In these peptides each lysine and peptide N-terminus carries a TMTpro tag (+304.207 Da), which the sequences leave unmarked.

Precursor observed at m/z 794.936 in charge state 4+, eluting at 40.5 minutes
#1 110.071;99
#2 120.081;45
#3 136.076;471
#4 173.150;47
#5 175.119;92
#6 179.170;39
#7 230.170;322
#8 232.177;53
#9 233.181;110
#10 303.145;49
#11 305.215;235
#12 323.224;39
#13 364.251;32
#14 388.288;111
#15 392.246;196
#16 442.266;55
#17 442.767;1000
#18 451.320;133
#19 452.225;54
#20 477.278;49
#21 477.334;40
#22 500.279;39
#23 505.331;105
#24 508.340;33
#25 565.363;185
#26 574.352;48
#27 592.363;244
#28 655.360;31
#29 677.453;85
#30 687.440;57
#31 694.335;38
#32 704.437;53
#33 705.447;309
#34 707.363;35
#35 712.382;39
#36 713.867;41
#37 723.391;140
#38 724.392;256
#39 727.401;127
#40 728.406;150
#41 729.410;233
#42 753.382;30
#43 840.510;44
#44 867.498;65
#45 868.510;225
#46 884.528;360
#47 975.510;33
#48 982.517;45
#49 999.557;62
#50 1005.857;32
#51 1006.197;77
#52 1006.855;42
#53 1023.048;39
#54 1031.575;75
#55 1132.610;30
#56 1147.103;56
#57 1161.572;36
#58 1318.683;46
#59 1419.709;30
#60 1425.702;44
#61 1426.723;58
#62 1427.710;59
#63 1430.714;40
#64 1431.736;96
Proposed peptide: SISLYYTGEKGQNQDYRGGK (almost certain)
Calculated mass: 3175.7084 Da; Bonds covered: 14 of 19; Measured neutral mass: 3175.715 Da
Peak assignments:
imm Y 136.076
tag ion 305.215
a(1) 364.251
b(1) 392.246
y(5)(2+) 442.767
y(1) 451.320
a(2) 477.334
y(6)(2+) 500.279
b(2) 505.331
y(2) 508.340
y(3) 565.363
b(3)-18 574.352
b(3) 592.363
a(4) 677.453
b(4)-18 687.440
y(4)-17 704.437
b(4) 705.447
y(10)(2+) 713.867
a(5) 840.510
y(5)-17 867.498
b(5) 868.510
y(5) 884.528
y(6) 999.557
y(13)(2+) 1023.048
b(6) 1031.575
b(7) 1132.610
b(15)(2+) 1147.103
b(9) 1318.683
y(10) 1426.723

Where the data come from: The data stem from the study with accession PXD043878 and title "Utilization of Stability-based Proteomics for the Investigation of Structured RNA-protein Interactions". Organism of origin: Homo sapiens. Recorded for this sample: strain: LNCaP; material: nuclear lysate. Protease used: trypsin. MS instrument: Orbitrap Exploris 480 | fragmentation: HCD.